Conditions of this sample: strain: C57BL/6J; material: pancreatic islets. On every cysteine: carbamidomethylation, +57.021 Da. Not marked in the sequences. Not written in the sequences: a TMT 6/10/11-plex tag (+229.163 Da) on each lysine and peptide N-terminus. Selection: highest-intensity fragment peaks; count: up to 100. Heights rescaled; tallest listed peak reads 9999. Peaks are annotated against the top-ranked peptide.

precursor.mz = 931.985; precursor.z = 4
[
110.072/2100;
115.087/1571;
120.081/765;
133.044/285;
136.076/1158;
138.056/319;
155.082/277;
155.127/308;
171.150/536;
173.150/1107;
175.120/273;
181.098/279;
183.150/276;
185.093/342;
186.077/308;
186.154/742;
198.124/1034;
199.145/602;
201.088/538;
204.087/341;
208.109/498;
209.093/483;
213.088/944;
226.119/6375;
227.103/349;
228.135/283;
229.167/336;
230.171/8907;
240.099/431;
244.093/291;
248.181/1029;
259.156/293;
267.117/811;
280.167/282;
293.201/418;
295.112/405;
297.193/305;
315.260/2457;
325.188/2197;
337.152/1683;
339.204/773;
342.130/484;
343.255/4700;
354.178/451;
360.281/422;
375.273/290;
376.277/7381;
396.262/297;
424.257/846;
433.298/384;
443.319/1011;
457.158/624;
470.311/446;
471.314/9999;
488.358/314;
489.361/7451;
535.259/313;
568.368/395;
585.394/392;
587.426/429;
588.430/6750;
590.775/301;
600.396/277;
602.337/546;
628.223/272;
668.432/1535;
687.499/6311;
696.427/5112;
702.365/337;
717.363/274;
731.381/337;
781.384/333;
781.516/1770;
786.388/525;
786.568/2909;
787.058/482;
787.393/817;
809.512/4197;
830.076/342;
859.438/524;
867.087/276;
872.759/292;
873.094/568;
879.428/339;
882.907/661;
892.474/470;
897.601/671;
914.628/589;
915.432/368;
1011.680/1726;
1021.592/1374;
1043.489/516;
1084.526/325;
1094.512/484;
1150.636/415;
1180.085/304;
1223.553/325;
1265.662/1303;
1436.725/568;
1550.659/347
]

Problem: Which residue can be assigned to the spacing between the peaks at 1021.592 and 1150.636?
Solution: Observed difference: 129.044. Matching residue: glutamate (E). Residue mass: 129.043.

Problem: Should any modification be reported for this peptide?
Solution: Yes. Mods: phosphorylation on S13.

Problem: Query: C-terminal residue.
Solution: Residue: lysine (K).

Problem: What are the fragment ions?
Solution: 110.072 = Imm-H; 171.150 = internal-VV-CO; 185.093 = internal-PD-CO; 198.124 = internal-QP-CO; 199.145 = internal-VV; 213.088 = internal-PD; 226.119 = internal-QP; 228.135 = internal-QV; 230.171 = cleaved tag; 315.260 = a1; 325.188 = internal-PQV; 339.204 = internal-PQL; 342.130 = internal-PDE; 343.255 = b1; 354.178 = internal-QPQ; 376.277 = y1; 424.257 = internal-PQVV; 443.319 = a2; 457.158 = internal-PDED; 471.314 = b2; 489.361 = y2; 568.368 = b3; 588.430 = y3; 602.337 = internal-DKE; 628.223 = internal-PDEDGN; 668.432 = a4; 687.499 = y4; 696.427 = b4; 717.363 = internal-DKED; 731.381 = internal-KEDE; 781.384 = b16+++; 781.516 = a5; 786.568 = y5; 787.393 = b12++; 809.512 = b5; 879.428 = b14-H3PO4++; 897.601 = y6-NH3; 914.628 = y6; 1011.680 = y7; 1021.592 = b7; 1150.636 = b8; 1180.085 = b17-H3PO4++; 1265.662 = b9; 1436.725 = b11

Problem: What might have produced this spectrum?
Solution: IQPQLPDEDGNHS[Phospho]DKEDEQPQVVVLK
Confidence in the match: 99%
Alternative assignments: none